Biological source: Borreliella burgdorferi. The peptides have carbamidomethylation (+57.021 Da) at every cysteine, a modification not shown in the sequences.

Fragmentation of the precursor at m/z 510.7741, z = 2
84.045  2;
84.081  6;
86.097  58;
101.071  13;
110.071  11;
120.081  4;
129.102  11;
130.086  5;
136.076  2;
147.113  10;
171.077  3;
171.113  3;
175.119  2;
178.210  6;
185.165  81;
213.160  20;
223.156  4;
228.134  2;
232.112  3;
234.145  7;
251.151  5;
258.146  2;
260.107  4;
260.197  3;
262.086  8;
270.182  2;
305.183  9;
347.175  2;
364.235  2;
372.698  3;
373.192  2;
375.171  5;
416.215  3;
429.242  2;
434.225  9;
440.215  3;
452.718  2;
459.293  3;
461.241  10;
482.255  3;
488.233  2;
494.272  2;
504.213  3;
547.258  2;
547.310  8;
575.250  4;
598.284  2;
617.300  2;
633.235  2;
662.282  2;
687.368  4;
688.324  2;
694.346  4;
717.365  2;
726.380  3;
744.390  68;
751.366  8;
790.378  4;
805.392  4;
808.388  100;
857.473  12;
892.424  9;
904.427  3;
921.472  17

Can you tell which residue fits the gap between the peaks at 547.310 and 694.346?
The residue mass of methionine (M) with oxidation is 147.035, which matches the gap of 147.036.

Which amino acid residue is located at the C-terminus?
K, lysine.

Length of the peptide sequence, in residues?
Its length is 10 residues.

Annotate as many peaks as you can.
| m/z | ion |
|---|---|
| 147.113 | y1 |
| 234.145 | y2 |
| 305.183 | y3 |
| 434.225 | y4 |
| 547.310 | y5 |
| 694.346 | y6 |
| 751.366 | y7 |
| 808.388 | y8 |
| 921.472 | y9 |
| 461.241 | y9^2+ |
| 213.160 | b2 |
| 270.182 | b3 |
| 129.102 | y1-18 |
| 130.086 | y1-17 |
| 416.215 | y4-18 |
| 687.368 | y7-64 |
| 744.390 | y8-64 |
| 790.378 | y8-18 |
| 857.473 | y9-64 |
| 429.242 | y9-64^2+ |
| 185.165 | a2 |
| 171.113 | LG internal |
| 228.134 | LGG internal |
| 262.086 | GGM(ox) internal |
| 375.171 | LGGM(ox) internal |
| 84.045 | imm(E-18) |
| 84.081 | imm(K-17) |
| 86.097 | imm(L/I) |

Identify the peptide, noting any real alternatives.
1) VLGGM(ox)IEASK - 99%

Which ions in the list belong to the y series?
y1, y2, y3, y4, y5, y6, y7, y8 and y9.